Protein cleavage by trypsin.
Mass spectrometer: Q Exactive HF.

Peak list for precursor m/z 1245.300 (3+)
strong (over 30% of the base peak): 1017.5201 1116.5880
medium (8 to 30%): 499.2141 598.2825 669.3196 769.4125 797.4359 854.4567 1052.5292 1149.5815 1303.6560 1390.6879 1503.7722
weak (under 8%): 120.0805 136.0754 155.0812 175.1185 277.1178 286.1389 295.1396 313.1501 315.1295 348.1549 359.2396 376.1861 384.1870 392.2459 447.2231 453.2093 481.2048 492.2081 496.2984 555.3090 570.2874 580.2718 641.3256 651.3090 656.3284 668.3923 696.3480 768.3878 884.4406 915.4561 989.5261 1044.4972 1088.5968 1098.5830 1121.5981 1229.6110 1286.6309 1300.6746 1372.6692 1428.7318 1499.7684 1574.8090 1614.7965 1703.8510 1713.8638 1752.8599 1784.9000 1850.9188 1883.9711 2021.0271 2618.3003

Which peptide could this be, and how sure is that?
  (tmtpro)-SYIEGYVPSQADVAVFEAISGPPPADLC(cam)HALR [99%]

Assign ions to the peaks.
  120.0805 imm. F
  136.0754 imm. Y
  155.0812 internal-GP
  175.1185 y1+
  277.1178 internal-FE
  286.1389 internal-ADV
  295.1396 internal-PSQ-H2O
  313.1501 internal-PSQ
  315.1295 internal-QAD
  348.1549 internal-FEA
  359.2396 y3+
  376.1861 internal-VFE
  384.1870 internal-PSQA
  392.2459 b1+
  447.2231 internal-YVPS
  496.2984 y4+
  499.2141 internal-PSQAD
  555.3090 b2+
  598.2825 internal-PSQADV
  656.3284 y5+
  668.3923 b3+
  769.4125 y6+
  797.4359 b4+
  854.4567 b5+
  884.4406 y7+
  989.5261 a6+
  1017.5201 b6+
  1052.5292 y9+
  1088.5968 a7+
  1098.5830 b7-H2O+
  1116.5880 b7+
  1149.5815 y10+
  1229.6110 y11-NH3+
  1286.6309 y12-NH3+
  1300.6746 b9+
  1303.6560 y12+
  1372.6692 y13-H2O+
  1390.6879 y13+
  1428.7318 b10+
  1499.7684 b11+
  1503.7722 y14+
  1574.8090 y15+
  1614.7965 b12+
  1703.8510 y16+
  1713.8638 b13+
  1784.9000 b14+
  1850.9188 y17+
  1883.9711 b15+
  2021.0271 y19+
  2618.3003 y25+

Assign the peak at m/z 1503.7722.
mz=1503.7722; ion=y14+; description=the last 14 residues (ISGPPPADLCHALR), charge 1+